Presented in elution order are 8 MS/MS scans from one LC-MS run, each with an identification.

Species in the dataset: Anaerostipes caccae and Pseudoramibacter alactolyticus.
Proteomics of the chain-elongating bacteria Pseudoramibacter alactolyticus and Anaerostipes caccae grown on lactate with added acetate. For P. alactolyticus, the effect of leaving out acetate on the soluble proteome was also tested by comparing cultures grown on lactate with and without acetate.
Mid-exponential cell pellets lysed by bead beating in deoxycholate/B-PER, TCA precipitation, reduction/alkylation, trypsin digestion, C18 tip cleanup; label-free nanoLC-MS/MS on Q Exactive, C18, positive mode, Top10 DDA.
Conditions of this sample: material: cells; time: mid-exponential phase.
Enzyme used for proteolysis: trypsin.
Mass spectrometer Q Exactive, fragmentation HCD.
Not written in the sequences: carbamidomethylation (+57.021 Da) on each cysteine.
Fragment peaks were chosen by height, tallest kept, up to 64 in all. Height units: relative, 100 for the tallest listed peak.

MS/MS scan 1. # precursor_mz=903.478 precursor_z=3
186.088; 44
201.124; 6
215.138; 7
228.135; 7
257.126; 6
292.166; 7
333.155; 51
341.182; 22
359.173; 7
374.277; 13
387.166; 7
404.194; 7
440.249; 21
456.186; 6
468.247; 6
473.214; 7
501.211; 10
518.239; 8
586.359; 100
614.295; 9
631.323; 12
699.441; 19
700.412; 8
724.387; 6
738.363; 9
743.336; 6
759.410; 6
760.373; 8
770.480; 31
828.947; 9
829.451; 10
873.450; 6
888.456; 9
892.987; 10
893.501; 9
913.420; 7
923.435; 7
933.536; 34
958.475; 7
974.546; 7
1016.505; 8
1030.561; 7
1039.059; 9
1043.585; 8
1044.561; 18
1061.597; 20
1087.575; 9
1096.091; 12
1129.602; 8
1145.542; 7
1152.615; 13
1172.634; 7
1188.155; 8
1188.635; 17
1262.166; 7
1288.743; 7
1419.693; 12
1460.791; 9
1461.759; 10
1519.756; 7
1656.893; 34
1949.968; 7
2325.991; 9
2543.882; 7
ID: ANFANIEYKPVGDVQQYAIPDKVK isolated at M+1 (prob. 99%)
Taxon: Anaerostipes caccae
Neutral mass: 2707.412 Da (M+1 peak)
Residues whose order the peaks leave open: A1-N2, P10-V11, G12-D13, V14-Q15, P20-D21, K22-K24
Ions assigned: 586.36 y5; 333.16 b3; 186.09 b2; 1656.89 y15; 933.54 y8; 770.48 y7; 341.18 internal PDK; 440.25 internal PDKV; 1061.60 y9; 699.44 y6; 1044.56 y9-NH3; 1152.62 y20^2; 374.28 y3; 631.32 b6; 1419.69 b13; 501.21 b5-NH3; 892.99 y16^2; 829.45 y15^2 13C; 1460.79 y13; 614.30 b6-NH3; 828.95 y15^2; 1039.06 y18^2; 1043.59 y9-H2O; 518.24 b5; 760.37 b7; 1188.16 y21^2; 292.17 internal YK; 228.14 internal NI; 387.17 b4-NH3; 1172.63 y10-NH3; 404.19 b4; 1288.74 y11; 974.55 y17^2; 923.44 b8; 468.25 internal PVGDV; 257.13 internal QQ; 743.34 b7-NH3

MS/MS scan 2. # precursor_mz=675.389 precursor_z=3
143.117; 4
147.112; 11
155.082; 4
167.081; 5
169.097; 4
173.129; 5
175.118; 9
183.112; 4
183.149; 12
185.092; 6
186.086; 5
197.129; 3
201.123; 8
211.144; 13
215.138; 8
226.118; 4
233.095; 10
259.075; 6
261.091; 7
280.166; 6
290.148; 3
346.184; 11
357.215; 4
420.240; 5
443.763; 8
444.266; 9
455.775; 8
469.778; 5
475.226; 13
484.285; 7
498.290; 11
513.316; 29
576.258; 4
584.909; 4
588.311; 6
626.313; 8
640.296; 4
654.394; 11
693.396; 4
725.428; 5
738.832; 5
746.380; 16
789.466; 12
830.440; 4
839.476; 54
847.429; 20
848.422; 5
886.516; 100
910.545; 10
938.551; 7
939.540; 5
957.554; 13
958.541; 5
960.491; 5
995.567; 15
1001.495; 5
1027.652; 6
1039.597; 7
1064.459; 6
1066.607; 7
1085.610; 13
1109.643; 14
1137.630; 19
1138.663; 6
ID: ERVLGVAGGVGAAPLYPQLR isolated at M+1 (prob. 99%)
Taxon: Anaerostipes caccae
Neutral mass: 2023.145 Da (M+1 peak)
Residues whose order the peaks leave open: E1-V6, L15-Y16, P17-L19
Ions assigned: 886.52 y7; 839.48 b9; 513.32 y4; 1137.63 b13; 995.57 b11; 1109.64 a13; 1085.61 y10; 211.14 internal PL; 957.55 y8; 789.47 y6; 183.15 internal PL-CO; 498.29 b11^2; 654.39 b6; 910.55 a10; 444.27 y7^2 13C; 175.12 y1; 443.76 y7^2; 1066.61 b12; 938.55 b10; 725.43 b7; 186.09 internal AGG; 469.78 b10^2; 420.24 b9^2; 226.12 internal PQ; 169.10 internal AP

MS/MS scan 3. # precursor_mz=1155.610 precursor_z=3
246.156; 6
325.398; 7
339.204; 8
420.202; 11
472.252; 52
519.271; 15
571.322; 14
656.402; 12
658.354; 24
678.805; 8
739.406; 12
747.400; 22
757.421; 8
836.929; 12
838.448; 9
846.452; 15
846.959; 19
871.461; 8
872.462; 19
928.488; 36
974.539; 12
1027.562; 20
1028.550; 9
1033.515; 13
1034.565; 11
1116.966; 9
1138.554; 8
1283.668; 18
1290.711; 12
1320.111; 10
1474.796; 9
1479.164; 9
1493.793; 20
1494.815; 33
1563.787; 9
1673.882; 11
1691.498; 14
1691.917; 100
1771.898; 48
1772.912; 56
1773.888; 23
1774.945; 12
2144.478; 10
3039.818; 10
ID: ANPHVLDKVTVDYYGVPTPIQQVGNVSVPEAR isolated at M+2 (prob. 90%)
Taxon: Anaerostipes caccae
Neutral mass: 3463.808 Da (M+2 peak)
Residues whose order the peaks leave open: A1-H4, L6-V9, T10-G15, P17-T18, P19-I20, P29-E30, A31-R32
Ions assigned: 1691.92 y16; 1772.91 b16 13C; 472.25 y4; 1771.90 b16; 928.49 y9; 658.35 y6; 747.40 y14^2; 1493.79 y14; 1027.56 y10; 872.46 y8 13C; 846.96 y16^2 13C; 1283.67 y12; 846.45 y16^2; 519.27 b5; 571.32 y5; 836.93 b15^2; 974.54 b9; 739.41 y7-H2O; 420.20 b4; 1673.88 y16-H2O; 871.46 y8; 757.42 y7; 339.20 internal PIQ; 246.16 y2

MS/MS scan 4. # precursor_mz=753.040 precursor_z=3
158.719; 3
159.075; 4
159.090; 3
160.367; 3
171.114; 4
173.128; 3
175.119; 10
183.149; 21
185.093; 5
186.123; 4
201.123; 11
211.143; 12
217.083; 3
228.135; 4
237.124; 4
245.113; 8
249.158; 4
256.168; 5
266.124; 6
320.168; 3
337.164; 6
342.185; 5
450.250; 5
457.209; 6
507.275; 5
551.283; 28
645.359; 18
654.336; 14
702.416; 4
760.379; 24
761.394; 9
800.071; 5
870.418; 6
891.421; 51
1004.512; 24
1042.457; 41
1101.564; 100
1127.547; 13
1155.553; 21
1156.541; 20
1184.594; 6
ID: AHGALGFTDDGLPLMDEEIVR isolated at M+1 (prob. 99%)
Taxon: Anaerostipes caccae
Neutral mass: 2256.098 Da (M+1 peak)
Residues whose order the peaks leave open: A1-G3, T8-D9, D10-G11, E17-V20
Ions assigned: 1101.56 y9; 891.42 y7; 1042.46 b11; 551.28 y9^2; 760.38 y6; 1004.51 y8; 183.15 internal LP-CO; 1155.55 b12; 645.36 y5; 654.34 b7; 1127.55 a12; 211.14 internal LP; 175.12 y1; 266.12 b3; 870.42 b9; 457.21 internal PLMD; 337.16 b4; 342.19 internal PLM; 507.28 b6; 450.25 b5; 171.11 internal LG; 217.08 internal TD

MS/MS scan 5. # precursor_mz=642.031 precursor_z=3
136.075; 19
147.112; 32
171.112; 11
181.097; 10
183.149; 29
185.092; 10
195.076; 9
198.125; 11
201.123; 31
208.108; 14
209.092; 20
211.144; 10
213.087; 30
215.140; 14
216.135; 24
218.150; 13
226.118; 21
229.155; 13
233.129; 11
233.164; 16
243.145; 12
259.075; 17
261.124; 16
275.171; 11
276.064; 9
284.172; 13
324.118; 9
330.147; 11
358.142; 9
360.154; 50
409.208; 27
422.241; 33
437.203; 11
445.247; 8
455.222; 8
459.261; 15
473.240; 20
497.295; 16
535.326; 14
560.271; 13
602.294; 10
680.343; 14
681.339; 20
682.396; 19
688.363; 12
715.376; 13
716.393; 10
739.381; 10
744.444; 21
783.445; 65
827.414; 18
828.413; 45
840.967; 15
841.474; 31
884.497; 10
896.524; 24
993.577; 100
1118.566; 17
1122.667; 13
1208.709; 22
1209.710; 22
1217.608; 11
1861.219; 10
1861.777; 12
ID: KNPDFLSKPITFIFGAK isolated at M+1 (prob. 99%)
Taxon: Anaerostipes caccae
Neutral mass: 1923.071 Da (M+1 peak)
Residues whose order the peaks leave open: K1-N2, P3-D4, S7-K8
Ions assigned: 993.58 y9; 783.45 y7; 360.15 internal PDF; 422.24 y4; 147.11 y1; 201.12 y2-NH3; 841.47 y15^2 13C; 896.52 y8; 1209.71 y11 13C; 1208.71 y11; 226.12 b2-NH3; 473.24 internal PDFL; 682.40 y6; 497.30 y9^2; 840.97 y15^2; 459.26 internal PITF; 535.33 y5; 560.27 internal PDFLS; 218.15 y2; 715.38 b6; 243.15 b2; 688.36 internal PDFLSK; 275.17 y3; 602.29 b5; 455.22 b4

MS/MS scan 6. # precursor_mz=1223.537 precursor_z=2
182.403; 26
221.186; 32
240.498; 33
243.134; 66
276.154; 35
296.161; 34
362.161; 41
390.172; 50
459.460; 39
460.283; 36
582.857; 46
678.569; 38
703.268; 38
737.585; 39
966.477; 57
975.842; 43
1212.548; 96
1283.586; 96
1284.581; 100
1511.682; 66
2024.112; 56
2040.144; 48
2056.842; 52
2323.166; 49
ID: IEM(+15.99)WDNEDLADMVDYEALEK isolated at M+1 (prob. 85%)
Taxon: Anaerostipes caccae
Neutral mass: 2445.059 Da (M+1 peak)
Residues whose order the peaks leave open: I1-E2, W4-E7, D8-L9, D11-M12, V13-E16, E19-K20
Ions assigned: 1284.58 y11 13C; 1283.59 y11; 1212.55 y10; 1511.68 y13; 243.13 b2; 966.48 y8; 2056.84 b17; 390.17 b3; 460.28 y4; 276.15 y2

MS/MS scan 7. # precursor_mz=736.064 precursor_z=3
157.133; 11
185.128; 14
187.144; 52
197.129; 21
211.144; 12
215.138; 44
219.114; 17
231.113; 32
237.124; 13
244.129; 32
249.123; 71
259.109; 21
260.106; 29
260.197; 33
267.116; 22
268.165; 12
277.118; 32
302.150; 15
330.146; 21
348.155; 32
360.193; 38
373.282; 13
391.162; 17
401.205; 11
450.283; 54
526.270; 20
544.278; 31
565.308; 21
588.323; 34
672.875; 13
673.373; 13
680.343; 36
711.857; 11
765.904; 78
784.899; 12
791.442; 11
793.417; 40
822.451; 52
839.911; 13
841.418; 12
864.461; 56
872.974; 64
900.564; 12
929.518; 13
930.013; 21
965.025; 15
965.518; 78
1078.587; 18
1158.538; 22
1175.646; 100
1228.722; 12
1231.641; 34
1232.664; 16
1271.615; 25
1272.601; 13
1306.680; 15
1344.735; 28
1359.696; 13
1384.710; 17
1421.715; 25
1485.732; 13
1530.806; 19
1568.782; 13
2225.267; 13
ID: EFALTLGELTDDEREIILK isolated at M+1 (prob. 99%)
Taxon: Anaerostipes caccae
Neutral mass: 2205.170 Da (M+1 peak)
Residues whose order the peaks leave open: E1-F2, G7-E8, T10-D12, E13-I16, L18-K19
Ions assigned: 765.90 y13^2; 249.12 a2; 872.97 y15^2; 864.46 y15-NH3^2; 187.14 y3^2; 822.45 y14^2; 215.14 internal LT; 1231.64 y10; 260.20 y2; 348.16 b3; 277.12 b2; 544.28 b5-H2O; 1344.74 y11; 930.01 y16^2 13C; 330.15 b3-H2O; 259.11 b2-H2O; 197.13 internal LT-H2O; 1530.81 y13; 219.11 internal FA; 965.03 y17^2; 185.13 internal AL; 673.37 y11^2 13C; 672.88 y11^2; 929.52 y16^2; 373.28 y3; 900.56 y7; 157.13 internal AL-CO; 401.21 internal TLGE

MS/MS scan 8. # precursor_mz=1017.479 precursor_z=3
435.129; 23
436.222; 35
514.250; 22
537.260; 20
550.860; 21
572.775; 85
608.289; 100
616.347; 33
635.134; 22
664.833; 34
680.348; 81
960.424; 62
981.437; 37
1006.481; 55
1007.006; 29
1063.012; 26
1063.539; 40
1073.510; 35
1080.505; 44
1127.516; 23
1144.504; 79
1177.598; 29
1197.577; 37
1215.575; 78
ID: TPVSETDTEIAALYLDSVYEGDPFAAM(+15.99)K isolated at M+1 (prob. 85%); TPVSETDTEIAALYLDSVYEGDP(+15.99)FAAMK isolated at M+1 (prob. 5%)
Taxon: Anaerostipes caccae
Neutral mass: 3049.415 Da (M+1 peak)
Residues whose order the peaks leave open: T1-E5, T6-E9, L13-V18, E20-D22, P23-F24, A25-K28
Ions assigned for the leading candidate: 680.35 y6; 1144.50 y10; 1215.58 b12; 960.42 b9; 1080.51 y10-CH4SO; 981.44 y9; 1197.58 b12-H2O; 436.22 y4; 1073.51 b10; 616.35 y6-CH4SO; 514.25 b5